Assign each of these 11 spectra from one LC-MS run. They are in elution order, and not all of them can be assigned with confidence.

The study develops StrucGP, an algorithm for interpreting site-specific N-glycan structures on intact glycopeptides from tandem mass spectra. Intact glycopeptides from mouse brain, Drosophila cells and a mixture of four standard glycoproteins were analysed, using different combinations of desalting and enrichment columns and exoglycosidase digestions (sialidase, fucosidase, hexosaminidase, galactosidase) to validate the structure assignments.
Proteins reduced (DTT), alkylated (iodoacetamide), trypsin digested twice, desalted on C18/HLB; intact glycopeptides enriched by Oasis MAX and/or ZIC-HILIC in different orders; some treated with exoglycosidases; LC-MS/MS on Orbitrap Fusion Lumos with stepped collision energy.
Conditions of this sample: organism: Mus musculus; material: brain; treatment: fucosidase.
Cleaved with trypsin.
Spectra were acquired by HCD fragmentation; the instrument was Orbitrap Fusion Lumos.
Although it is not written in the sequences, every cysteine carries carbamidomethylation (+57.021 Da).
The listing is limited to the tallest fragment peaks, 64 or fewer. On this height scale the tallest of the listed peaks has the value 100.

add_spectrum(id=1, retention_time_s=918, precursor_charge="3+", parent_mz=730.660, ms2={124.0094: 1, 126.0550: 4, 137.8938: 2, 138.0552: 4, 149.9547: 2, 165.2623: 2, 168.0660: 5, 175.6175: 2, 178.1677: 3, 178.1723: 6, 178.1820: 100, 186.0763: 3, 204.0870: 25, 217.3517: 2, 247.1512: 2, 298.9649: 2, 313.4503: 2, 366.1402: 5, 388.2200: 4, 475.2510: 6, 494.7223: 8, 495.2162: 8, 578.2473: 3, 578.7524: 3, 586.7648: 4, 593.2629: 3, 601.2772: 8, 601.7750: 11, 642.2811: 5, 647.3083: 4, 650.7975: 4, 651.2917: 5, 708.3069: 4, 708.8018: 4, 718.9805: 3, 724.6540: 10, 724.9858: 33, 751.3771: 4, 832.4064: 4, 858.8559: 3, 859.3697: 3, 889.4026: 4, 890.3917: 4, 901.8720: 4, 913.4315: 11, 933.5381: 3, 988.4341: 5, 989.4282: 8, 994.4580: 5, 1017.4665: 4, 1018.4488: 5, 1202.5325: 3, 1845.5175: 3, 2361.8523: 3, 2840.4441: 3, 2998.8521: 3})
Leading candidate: GGQAHHGTQNPSQDQGN[Deamidated]SPSGK (confidence 0.80)
Peak identities: {"y4": 388.2200, "y5": 475.2510, "b10++": 494.7223, "b12-NH3++": 578.2473, "b12-NH3++ isotope": 578.7524, "b12++": 586.7648, "y12-NH3++": 593.2629, "y12++": 601.7750, "b13-NH3++": 642.2811, "y7": 647.3083, "b13++": 650.7975, "b14++": 708.3069, "precursor-H2O+++": 724.6540, "precursor-NH3+++": 724.9858, "y9": 890.3917, "b18++": 901.8720, "b10": 988.4341, "y10": 1018.4488, "y12": 1202.5325}

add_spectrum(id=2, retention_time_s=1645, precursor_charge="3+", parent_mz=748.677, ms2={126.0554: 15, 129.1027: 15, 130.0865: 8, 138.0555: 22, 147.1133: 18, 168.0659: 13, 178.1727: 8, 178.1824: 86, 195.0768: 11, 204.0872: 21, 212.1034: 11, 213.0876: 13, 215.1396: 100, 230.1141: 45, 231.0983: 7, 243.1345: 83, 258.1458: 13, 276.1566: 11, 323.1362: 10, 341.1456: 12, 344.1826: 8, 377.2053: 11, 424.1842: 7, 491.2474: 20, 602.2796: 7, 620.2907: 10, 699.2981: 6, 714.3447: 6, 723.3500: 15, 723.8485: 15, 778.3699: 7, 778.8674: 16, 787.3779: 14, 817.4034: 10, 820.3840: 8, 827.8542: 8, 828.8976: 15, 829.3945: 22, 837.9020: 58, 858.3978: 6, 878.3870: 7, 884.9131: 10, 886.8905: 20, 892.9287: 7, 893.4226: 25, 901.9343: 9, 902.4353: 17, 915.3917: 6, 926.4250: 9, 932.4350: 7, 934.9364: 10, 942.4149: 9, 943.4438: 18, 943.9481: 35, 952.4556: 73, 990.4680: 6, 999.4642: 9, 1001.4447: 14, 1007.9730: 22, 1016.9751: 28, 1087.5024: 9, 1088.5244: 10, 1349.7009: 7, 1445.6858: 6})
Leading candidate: IETQTQEEVRDS[Phospho]KENTEK (confidence 0.98)
Matched intensity: 60% | Bond coverage: 9 of 17 | Protein's organism: Mus musculus
Peak identities: {"y1-H2O": 129.1027, "y1-NH3": 130.0865, "y1": 147.1133, "internal-TQ-H2O": 212.1034, "internal-ET-H2O": 213.0876, "a2": 215.1396, "internal-TQ": 230.1141, "internal-ET": 231.0983, "b2": 243.1345, "y2-H2O": 258.1458, "y2": 276.1566, "b3": 344.1826, "y3": 377.2053, "y4": 491.2474, "y5-H2O": 602.2796, "y5": 620.2907, "y11-NH3++": 699.2981, "y12-H3PO4++": 723.3500, "y12-H3PO4++ isotope": 723.8485, "y13-H3PO4++": 787.3779, "y7-H3PO4": 817.4034, "y13-NH3++": 827.8542, "y14-H3PO4++": 837.9020, "y14++": 886.8905, "y15-H3PO4++": 901.9343, "y15-H3PO4++ isotope": 902.4353, "y7": 915.3917, "y8-H3PO4": 932.4350, "b8-NH3": 942.4149, "y16-H3PO4++": 952.4556, "y16++": 1001.4447, "y17-H3PO4++": 1016.9751, "y12-H3PO4": 1445.6858}

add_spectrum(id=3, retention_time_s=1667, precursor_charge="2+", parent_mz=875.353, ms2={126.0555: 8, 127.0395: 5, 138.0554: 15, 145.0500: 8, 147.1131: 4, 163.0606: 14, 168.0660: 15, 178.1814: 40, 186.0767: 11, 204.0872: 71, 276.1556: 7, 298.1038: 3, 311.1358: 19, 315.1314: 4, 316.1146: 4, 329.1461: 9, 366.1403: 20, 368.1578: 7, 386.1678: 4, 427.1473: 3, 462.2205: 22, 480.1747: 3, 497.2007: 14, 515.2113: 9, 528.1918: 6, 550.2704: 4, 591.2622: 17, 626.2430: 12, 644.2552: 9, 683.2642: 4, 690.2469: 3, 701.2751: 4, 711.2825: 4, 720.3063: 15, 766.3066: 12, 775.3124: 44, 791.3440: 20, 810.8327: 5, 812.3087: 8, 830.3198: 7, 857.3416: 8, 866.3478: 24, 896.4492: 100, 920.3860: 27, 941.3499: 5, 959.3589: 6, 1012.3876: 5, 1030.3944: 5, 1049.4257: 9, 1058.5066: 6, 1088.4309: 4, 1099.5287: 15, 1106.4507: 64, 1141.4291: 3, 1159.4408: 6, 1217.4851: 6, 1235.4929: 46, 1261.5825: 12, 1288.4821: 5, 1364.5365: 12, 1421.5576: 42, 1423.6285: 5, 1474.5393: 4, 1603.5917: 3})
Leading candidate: EAQGQ[Deamidated]EGEEAEEGEEK (confidence 0.99)
Matched intensity: 59% | Bond coverage: 14 of 15 | Protein's organism: Mus musculus
Peak identities: {"y1": 147.1131, "y2": 276.1556, "internal-GQ[Deamidated]E-H2O": 298.1038, "b3-H2O": 311.1358, "internal-QGQ[Deamidated]": 315.1314, "internal-GQ[Deamidated]E": 316.1146, "b3": 329.1461, "b4-H2O": 368.1578, "b4": 386.1678, "y4": 462.2205, "b5-H2O": 497.2007, "b5": 515.2113, "y5": 591.2622, "b6-H2O": 626.2430, "b6": 644.2552, "b7-H2O": 683.2642, "b7": 701.2751, "y13++": 711.2825, "y6": 720.3063, "y14-H2O++": 766.3066, "y14++": 775.3124, "y7": 791.3440, "y15++": 810.8327, "b8-H2O": 812.3087, "b8": 830.3198, "precursor-H2O++": 866.3478, "y8": 920.3860, "b9-H2O": 941.3499, "b9": 959.3589, "b10-H2O": 1012.3876, "b10": 1030.3944, "y9": 1049.4257, "y10-H2O": 1088.4309, "y10": 1106.4507, "b11-H2O": 1141.4291, "b11": 1159.4408, "y11-H2O": 1217.4851, "y11": 1235.4929, "b12": 1288.4821, "y12": 1364.5365, "y13": 1421.5576, "b14": 1474.5393, "b15": 1603.5917}

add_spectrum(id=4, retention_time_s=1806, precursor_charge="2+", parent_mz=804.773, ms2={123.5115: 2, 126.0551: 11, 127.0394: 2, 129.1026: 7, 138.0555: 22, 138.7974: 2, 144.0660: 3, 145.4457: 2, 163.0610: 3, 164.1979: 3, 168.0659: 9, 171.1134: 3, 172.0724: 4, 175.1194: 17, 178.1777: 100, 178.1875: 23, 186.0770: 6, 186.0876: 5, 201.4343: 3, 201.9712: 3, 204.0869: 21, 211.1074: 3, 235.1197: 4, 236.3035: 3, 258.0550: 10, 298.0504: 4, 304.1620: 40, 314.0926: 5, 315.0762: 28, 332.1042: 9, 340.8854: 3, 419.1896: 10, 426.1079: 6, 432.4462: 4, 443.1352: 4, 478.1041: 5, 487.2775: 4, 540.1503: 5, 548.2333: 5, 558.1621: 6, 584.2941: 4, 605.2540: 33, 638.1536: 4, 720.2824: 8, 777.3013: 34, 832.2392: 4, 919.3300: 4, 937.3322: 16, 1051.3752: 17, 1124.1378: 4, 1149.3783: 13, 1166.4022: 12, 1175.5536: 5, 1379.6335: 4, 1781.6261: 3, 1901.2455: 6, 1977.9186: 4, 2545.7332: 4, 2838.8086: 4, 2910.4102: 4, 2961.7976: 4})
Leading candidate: CNGQ[Ammonia-loss]DNCGDGEDER (confidence 0.35); alternatively CN[Ammonia-loss]GQDNCGDGEDER (confidence 0.35)
Peak identities for the leading candidate: {"internal-NG": 172.0724, "y1": 175.1194, "b2-NH3": 258.0550, "y2": 304.1620, "b3-H2O": 314.0926, "b3-NH3": 315.0762, "b3": 332.1042, "y3": 419.1896, "b4-NH3": 426.1079, "b4": 443.1352, "b5-H2O": 540.1503, "y4": 548.2333, "b5": 558.1621, "y5": 605.2540, "y6": 720.2824, "y7": 777.3013, "b7": 832.2392, "y8-H2O": 919.3300, "y8": 937.3322, "y9": 1051.3752, "y10-NH3": 1149.3783, "y10": 1166.4022}

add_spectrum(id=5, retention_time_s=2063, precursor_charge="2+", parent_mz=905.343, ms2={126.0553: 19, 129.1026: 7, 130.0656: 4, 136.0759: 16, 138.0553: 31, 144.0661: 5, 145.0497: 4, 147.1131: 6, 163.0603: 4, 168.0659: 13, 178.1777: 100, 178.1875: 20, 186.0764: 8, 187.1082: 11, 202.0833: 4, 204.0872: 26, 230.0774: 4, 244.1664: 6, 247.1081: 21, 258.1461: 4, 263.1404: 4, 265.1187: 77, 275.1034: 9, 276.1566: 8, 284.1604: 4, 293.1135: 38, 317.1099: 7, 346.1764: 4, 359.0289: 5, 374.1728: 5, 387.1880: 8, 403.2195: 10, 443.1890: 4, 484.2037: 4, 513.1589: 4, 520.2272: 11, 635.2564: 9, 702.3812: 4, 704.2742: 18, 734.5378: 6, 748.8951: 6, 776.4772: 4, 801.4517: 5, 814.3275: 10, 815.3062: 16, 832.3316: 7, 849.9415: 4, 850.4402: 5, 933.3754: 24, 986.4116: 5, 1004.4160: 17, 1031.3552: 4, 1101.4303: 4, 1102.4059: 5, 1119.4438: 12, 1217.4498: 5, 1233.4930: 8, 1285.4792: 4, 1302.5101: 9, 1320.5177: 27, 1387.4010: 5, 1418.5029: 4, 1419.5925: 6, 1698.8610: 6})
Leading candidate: EYVSNDATQS[Phospho]DDEEK (confidence 0.95)
Matched intensity: 48% | Bond coverage: 8 of 14 | Protein's organism: Mus musculus
Peak identities: {"y1-H2O": 129.1026, "imm Y": 136.0759, "y1": 147.1131, "internal-VS": 187.1082, "internal-SN": 202.0833, "internal-ND": 230.0774, "y2-H2O": 258.1461, "internal-YV": 263.1404, "a2": 265.1187, "b2-H2O": 275.1034, "y2": 276.1566, "b2": 293.1135, "internal-SND": 317.1099, "b3-H2O": 374.1728, "y3-H2O": 387.1880, "y4": 520.2272, "y5": 635.2564, "y6-H3PO4": 704.2742, "y7-H3PO4": 832.3316, "y8-H3PO4": 933.3754, "y9-H3PO4": 1004.4160, "y8": 1031.3552, "y9": 1102.4059, "y10-H3PO4": 1119.4438, "y11-H3PO4": 1233.4930, "y12-H3PO4": 1320.5177, "y12": 1418.5029, "y13-H3PO4": 1419.5925}

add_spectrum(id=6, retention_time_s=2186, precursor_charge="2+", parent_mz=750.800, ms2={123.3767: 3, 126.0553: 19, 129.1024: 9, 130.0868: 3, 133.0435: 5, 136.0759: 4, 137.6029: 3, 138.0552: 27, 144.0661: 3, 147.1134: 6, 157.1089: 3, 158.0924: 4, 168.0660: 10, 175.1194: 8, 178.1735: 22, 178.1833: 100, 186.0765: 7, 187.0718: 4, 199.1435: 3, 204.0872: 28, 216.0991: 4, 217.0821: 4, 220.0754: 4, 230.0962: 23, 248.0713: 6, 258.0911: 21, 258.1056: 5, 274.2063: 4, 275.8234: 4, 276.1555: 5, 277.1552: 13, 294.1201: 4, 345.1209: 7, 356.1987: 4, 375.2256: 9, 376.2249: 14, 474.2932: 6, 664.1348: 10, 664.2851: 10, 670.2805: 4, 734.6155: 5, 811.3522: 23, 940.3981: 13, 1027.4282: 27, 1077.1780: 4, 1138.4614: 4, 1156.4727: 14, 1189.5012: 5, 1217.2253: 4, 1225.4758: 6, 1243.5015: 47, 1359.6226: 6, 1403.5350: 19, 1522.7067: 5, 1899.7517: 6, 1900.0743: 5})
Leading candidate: PCSESEFSCANGR (confidence 0.99)
Matched intensity: 37% | Bond coverage: 8 of 12
Peak identities: {"imm C(cam)": 133.0435, "y1-H2O": 157.1089, "y1-NH3": 158.0924, "y1": 175.1194, "a2": 230.0962, "b2": 258.0911, "b3": 345.1209, "y6": 664.2851, "y7": 811.3522, "y8": 940.3981, "y9": 1027.4282, "y10-H2O": 1138.4614, "y10": 1156.4727, "y11": 1243.5015, "y12": 1403.5350}

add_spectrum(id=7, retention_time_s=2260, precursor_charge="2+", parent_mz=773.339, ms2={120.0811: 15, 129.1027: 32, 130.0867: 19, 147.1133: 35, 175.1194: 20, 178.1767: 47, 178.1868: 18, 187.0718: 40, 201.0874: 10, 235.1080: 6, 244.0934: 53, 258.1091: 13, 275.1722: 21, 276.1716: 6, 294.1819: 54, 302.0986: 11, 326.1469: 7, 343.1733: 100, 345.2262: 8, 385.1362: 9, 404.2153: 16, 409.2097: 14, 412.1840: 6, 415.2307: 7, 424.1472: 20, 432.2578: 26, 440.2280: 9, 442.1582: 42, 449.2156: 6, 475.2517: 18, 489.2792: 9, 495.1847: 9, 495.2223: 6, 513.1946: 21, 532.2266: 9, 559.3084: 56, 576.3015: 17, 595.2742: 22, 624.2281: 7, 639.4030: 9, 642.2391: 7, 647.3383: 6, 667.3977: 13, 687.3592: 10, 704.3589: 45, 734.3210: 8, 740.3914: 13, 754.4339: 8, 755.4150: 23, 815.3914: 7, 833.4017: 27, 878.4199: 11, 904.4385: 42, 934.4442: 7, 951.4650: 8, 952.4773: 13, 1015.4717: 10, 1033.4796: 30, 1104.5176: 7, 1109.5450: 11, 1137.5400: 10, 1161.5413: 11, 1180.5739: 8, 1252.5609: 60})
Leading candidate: ES[Dehydrated]GEGAEAEGATAEGAK (confidence 0.30); alternatively E[Dehydrated]SGEGAEAEGATAEGAK (confidence 0.30); alternatively ESGE[Dehydrated]GAEAEGATAEGAK (confidence 0.30)
Protein's organism: Mus musculus
Peak identities for the leading candidate: {"y1-H2O": 129.1027, "y1-NH3": 130.0867, "y1": 147.1133, "internal-GEG": 244.0934, "internal-EGA": 258.1091, "y3": 275.1722, "b4": 385.1362, "y4": 404.2153, "b5-H2O": 424.1472, "b5": 442.1582, "y5": 475.2517, "b6-H2O": 495.1847, "b6": 513.1946, "y6": 576.3015, "b7-H2O": 624.2281, "b7": 642.2391, "y7": 647.3383, "y8": 704.3589, "y9-H2O": 815.3914, "y9": 833.4017, "y10": 904.4385, "y11-H2O": 1015.4717, "y11": 1033.4796, "y12": 1104.5176, "y13": 1161.5413}

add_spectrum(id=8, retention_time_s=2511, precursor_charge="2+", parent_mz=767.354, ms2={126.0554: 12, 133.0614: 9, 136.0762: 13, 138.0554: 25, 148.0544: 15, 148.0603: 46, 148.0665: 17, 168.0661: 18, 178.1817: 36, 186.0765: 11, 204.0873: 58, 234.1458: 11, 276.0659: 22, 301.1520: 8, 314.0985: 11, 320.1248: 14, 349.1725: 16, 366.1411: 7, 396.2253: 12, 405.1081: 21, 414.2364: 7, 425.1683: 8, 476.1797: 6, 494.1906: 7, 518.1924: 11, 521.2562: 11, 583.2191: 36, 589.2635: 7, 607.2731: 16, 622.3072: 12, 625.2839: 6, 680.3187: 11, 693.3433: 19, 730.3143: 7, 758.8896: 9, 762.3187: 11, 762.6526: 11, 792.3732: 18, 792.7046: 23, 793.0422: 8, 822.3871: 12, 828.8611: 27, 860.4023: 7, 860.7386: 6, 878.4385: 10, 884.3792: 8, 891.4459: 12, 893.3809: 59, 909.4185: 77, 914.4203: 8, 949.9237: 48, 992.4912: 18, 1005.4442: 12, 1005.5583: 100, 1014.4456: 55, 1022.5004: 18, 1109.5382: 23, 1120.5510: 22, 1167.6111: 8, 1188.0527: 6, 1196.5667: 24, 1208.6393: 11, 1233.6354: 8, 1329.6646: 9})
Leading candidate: SSYSSISEATGSETK (confidence 0.99)
Matched intensity: 22% | Bond coverage: 9 of 14 | Specificity: one end was not made by the enzyme
Peak identities: {"imm Y": 136.0762, "b3-H2O": 320.1248, "b4": 425.1683, "b5-H2O": 494.1906, "y5": 521.2562, "b6-H2O": 607.2731, "y6": 622.3072, "b6": 625.2839, "y13++": 680.3187, "y7": 693.3433, "y8": 822.3871, "y9": 909.4185, "y10": 1022.5004, "y11": 1109.5382, "y12": 1196.5667}

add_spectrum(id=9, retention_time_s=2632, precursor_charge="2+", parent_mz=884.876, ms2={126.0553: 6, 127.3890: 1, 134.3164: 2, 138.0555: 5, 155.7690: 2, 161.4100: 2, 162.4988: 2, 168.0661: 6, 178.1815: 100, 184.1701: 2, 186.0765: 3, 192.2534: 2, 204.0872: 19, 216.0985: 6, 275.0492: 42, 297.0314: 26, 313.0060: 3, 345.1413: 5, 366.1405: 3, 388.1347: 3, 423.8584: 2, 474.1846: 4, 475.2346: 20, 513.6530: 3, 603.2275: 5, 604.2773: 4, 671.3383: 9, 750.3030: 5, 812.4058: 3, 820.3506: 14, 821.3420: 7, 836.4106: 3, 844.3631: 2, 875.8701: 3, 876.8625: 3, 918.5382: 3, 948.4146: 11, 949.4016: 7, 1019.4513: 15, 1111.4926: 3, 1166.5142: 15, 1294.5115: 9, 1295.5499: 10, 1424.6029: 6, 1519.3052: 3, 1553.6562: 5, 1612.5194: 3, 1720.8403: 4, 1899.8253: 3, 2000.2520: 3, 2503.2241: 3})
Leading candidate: SQEEEFAQSEEPCAK (confidence 0.99)
Matched intensity: 36% | Bond coverage: 9 of 14 | Protein's organism: Mus musculus | Specificity: one end was not made by the enzyme
Peak identities: {"b2": 216.0985, "b3": 345.1413, "internal-EEE": 388.1347, "b4": 474.1846, "y4": 475.2346, "b5": 603.2275, "y5": 604.2773, "b6": 750.3030, "y7": 820.3506, "b7": 821.3420, "precursor-H2O++": 875.8701, "y8": 948.4146, "b8": 949.4016, "y9": 1019.4513, "y10": 1166.5142, "b11": 1294.5115, "y11": 1295.5499, "y12": 1424.6029, "y13": 1553.6562}

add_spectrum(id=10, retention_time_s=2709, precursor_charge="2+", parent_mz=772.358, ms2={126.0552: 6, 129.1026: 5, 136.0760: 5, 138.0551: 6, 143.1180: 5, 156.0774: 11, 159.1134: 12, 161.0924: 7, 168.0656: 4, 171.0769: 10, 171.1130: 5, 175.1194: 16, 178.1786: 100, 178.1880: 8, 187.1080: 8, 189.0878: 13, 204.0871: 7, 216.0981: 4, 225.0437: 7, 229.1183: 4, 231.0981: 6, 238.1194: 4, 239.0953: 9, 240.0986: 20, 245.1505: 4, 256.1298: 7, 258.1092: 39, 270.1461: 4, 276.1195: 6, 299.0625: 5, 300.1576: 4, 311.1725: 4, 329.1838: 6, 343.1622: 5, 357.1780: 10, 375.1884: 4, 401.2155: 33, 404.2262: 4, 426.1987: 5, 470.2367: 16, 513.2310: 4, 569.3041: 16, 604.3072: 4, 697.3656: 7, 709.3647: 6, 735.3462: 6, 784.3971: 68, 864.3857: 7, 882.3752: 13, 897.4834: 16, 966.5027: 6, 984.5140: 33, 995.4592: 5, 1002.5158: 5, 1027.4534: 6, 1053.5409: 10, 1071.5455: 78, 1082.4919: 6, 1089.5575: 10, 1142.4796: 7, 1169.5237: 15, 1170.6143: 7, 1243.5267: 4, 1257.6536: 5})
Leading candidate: TSSVSSISQVS[Phospho]PER (confidence 0.99)
Matched intensity: 59% | Bond coverage: 8 of 13
Peak identities: {"internal-SV-CO": 159.1134, "a2": 161.0924, "b2-H2O": 171.0769, "y1": 175.1194, "internal-SV": 187.1080, "b2": 189.0878, "internal-SQ": 216.0981, "b3-H2O": 258.1092, "b3": 276.1195, "internal-ISQ-H2O": 311.1725, "internal-ISQ": 329.1838, "b4-H2O": 357.1780, "b4": 375.1884, "y3": 401.2155, "y4-H3PO4": 470.2367, "y5-H3PO4": 569.3041, "y6-H3PO4": 697.3656, "y7-H3PO4": 784.3971, "y7": 882.3752, "y8-H3PO4": 897.4834, "y9-H3PO4": 984.5140, "y8": 995.4592, "y10-H3PO4": 1071.5455, "y9": 1082.4919, "y10": 1169.5237, "y11-H3PO4": 1170.6143, "y12-H3PO4": 1257.6536}

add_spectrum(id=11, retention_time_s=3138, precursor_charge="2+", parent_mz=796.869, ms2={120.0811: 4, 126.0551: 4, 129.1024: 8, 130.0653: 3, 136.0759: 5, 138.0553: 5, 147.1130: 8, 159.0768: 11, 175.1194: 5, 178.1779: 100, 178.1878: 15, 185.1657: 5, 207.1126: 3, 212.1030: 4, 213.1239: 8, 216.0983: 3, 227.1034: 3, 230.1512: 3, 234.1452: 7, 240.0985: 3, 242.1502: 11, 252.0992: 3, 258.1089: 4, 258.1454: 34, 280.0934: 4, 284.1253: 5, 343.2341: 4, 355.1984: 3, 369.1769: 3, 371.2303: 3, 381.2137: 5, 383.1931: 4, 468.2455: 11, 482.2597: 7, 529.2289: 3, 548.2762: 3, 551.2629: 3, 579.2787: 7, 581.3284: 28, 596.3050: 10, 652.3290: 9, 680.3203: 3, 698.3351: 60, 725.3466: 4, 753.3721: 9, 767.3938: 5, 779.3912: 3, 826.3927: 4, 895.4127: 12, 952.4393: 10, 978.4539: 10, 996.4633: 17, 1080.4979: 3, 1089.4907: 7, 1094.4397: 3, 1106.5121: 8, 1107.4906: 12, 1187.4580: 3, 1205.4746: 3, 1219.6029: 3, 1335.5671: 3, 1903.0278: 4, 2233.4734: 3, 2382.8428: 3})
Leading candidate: TGVIQTS[Phospho]TEQSFSK (confidence 0.85); alternatively TGVIQT[Phospho]STEQSFSK (confidence 0.10)
Matched intensity: 29% | Bond coverage: 11 of 13 | Protein's organism: Mus musculus
Peak identities for the leading candidate: {"imm F": 120.0811, "y1-H2O": 129.1024, "y1": 147.1130, "b2": 159.0768, "a3": 230.1512, "y2": 234.1452, "b3": 258.1454, "a4": 343.2341, "b4": 371.2303, "y3": 381.2137, "y4": 468.2455, "b5-NH3": 482.2597, "y5-NH3": 579.2787, "y5": 596.3050, "y6": 725.3466, "y7": 826.3927, "y8-H3PO4": 895.4127, "y9-H3PO4": 996.4633, "y9": 1094.4397, "y10-NH3": 1205.4746}